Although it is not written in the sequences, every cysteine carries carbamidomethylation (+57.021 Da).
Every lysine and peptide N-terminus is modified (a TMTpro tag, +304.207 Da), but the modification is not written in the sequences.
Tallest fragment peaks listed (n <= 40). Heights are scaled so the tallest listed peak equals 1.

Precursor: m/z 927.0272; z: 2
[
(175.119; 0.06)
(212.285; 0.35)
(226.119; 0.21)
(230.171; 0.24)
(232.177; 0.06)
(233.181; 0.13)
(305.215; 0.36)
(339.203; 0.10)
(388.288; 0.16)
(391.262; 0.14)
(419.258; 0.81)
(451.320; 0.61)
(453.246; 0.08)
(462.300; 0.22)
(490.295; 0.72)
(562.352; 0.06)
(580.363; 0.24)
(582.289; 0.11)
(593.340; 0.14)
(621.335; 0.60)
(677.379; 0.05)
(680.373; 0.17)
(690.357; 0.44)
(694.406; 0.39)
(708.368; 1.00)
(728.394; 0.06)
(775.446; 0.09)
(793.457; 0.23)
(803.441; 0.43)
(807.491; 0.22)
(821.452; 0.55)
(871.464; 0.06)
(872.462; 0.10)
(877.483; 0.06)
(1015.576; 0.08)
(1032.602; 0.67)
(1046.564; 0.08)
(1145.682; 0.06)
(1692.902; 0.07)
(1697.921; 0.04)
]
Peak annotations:
y1 +K	451.320
y2 +E	580.363
y3 +N	694.406
y4 +L	807.491
y6 +PQ	1032.602
y7 +L	1145.682
b1 +N	419.258
b2 +A	490.295
b3 +M	621.335
b4 +S	708.368
b5 +L	821.452
b7 +PQ	1046.564
y2-H2O	562.352
y3-NH3	677.379
y6-NH3	1015.576
b4-H2O	690.357
b5-H2O	803.441
a1	391.262
a2	462.300
a3	593.340
a4	680.373
a5	793.457
internal PQ	226.119
internal LPQ	339.203
internal PQLN	453.246
internal PQLNE	582.289
intact tag	305.215
Candidates, best first:
  NAMSLPQLNEK | 0.99
Elemental formula: C68[13C]14H139N17[15N]4O24S; Calculated mass: 1852.0374 Da; Precursor error: +1.3 ppm; Intensity explained: 86%; Backbone bonds with an ion: 9 of 10; Organism: Rattus norvegicus; Neutral mass: 1852.040 Da; Residues the ladder does not order: P6-Q7

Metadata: Taxonomy: Rattus norvegicus. Recorded for this sample: material: whole brain. Protein cleavage by trypsin. Setup: Orbitrap Fusion, HCD.